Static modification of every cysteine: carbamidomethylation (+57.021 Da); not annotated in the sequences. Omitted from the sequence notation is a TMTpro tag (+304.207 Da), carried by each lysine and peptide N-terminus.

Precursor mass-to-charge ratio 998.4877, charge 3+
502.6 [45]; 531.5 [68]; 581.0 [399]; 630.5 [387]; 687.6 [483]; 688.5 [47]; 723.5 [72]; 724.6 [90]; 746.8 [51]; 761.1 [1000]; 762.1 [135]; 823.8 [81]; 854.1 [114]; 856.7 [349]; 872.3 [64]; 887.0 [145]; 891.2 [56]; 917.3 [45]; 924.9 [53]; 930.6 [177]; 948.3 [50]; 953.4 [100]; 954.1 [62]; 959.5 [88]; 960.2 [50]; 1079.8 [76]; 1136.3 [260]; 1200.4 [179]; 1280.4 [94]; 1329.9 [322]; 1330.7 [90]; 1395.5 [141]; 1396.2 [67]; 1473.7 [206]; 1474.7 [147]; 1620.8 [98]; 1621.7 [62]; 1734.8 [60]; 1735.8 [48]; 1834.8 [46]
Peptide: RDTAQQGVVNFPYDDFIQCVMSV
Certainty: 0.99
Not ruled out: none in contention
Modified residues: only the fixed ones
Precursor mass error: +1.0 ppm
Backbone bonds with an ion: 12 of 22
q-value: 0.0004
From protein: Sorcin (SRI, P30626)
Protein's organism: Homo sapiens
Fragment annotation: [(531.5, "b7²⁺"), (581.0, "b8²⁺"), (630.5, "b9²⁺"), (687.6, "b10²⁺"), (723.5, "y6"), (761.1, "b11²⁺"), (891.2, "b13²⁺"), (1079.8, "b16²⁺"), (1136.3, "b17²⁺"), (1200.4, "b18²⁺"), (1280.4, "b19²⁺"), (1329.9, "b20²⁺"), (1395.5, "b21²⁺"), (1473.7, "y12"), (1474.7, "y12 13C"), (1620.8, "y13"), (1621.7, "y13 13C"), (1734.8, "y14"), (1735.8, "y14 13C")]

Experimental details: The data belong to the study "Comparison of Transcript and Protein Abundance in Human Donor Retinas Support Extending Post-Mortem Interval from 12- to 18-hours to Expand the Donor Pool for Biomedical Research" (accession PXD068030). The sample analysed here came from Homo sapiens. Sample details: material: retina (macular punch inferior to fovea); mixed in multiplex: post-mortem interval 12 h and 18 h, 7 donors; fraction: high pH fraction 29% acetonitrile. For digestion, trypsin was used. Instrument: Orbitrap Eclipse, CID. MS2 resolution: low (0.5 m/z tolerance).